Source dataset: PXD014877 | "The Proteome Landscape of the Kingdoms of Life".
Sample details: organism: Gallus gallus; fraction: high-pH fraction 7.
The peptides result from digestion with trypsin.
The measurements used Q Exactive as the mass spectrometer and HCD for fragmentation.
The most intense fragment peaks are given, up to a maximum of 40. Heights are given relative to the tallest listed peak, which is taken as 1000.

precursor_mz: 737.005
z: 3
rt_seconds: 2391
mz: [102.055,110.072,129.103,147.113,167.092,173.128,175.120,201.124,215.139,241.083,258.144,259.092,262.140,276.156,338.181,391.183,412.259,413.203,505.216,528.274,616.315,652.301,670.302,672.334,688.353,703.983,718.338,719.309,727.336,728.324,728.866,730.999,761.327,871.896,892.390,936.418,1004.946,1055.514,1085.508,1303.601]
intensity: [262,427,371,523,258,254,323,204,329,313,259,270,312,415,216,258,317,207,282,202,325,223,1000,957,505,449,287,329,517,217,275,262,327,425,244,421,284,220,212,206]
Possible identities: {"VTHESSAH[+57.0215]EGQTEAPSIDEK": 0.35}
Fragment ions:
- 147.113: y1
- 276.156: y2
- 391.183: y3
- 688.353: y6
- 1303.601: y12
- 652.301: y12++
- 871.896: y16++
- 936.418: y17++
- 1004.946: y18++
- 670.302: y18+++
- 703.983: y19+++
- 201.124: b2
- 338.181: b3
- 761.327: b14++
- 129.103: y1-H2O
- 258.144: y2-H2O
- 173.128: a2
- 730.999: parent-H2O+++
- 413.203: internal PSID
- 102.055: immonium E
- 110.072: immonium H